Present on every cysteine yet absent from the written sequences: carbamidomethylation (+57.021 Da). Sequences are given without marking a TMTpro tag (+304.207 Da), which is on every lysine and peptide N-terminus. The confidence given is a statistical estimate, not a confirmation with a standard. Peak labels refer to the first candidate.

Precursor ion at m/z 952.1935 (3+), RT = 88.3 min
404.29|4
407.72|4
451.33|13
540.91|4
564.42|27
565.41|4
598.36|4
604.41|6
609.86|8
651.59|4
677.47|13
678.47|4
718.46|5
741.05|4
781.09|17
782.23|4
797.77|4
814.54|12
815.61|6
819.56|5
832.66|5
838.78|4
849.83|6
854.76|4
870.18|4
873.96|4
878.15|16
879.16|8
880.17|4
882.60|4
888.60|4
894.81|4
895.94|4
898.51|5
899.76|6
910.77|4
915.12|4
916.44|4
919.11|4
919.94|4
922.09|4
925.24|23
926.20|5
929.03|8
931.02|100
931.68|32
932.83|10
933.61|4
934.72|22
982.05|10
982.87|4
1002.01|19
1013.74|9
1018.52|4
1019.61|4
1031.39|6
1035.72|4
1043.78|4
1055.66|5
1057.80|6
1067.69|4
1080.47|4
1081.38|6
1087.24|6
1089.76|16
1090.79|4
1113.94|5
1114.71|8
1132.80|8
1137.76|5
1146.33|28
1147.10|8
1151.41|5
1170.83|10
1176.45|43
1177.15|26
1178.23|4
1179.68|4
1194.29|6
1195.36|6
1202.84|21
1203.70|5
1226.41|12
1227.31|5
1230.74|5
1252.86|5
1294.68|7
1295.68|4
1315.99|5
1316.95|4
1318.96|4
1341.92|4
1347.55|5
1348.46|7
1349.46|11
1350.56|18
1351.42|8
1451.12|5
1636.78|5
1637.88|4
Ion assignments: 1146.33 b17 2+; 564.42 y2; 1202.84 b18 2+; 781.09 y10 2+; 1089.76 b16 2+; 677.47 y3; 451.33 y1; 1226.41 y18 2+; 814.54 y4; 609.86 y7 2+; 1294.68 b9; 604.41 b3; 815.61 y4 M+1; 819.56 b5; 1055.66 y6; 1636.78 b12; 718.46 b4; 1179.68 b8; 404.29 b1; 1295.68 b9 M+1; 565.41 y2 M+1; 678.47 y3 M+1; 1637.88 b12 M+1; 1018.52 y14 2+
ID: VTVNTNM(ox)VDLNDYLQHILK (99%)
Molecular formula: C114[13C]14H210N28[15N]4O38S
Monoisotopic mass: 2853.5556 Da
Precursor mass error: +1.1 ppm
Explained intensity: 26%
Cleavages seen: 12 of 18
Protein match: Coatomer subunit beta (COPB1, P53618)
Location: 853-871
Measured neutral mass: 2853.559 Da

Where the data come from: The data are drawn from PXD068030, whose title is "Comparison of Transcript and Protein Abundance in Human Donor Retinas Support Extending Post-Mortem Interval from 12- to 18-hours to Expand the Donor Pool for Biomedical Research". This sample is of Homo sapiens origin. Conditions of this sample: material: retina (macular punch inferior to fovea); mixed in multiplex: post-mortem interval 12 h and 18 h, 7 donors; fraction: high pH fraction 32% acetonitrile. Digest: trypsin. Mass spectrometer Orbitrap Eclipse, fragmentation CID. Fragment tolerance: 0.5 m/z.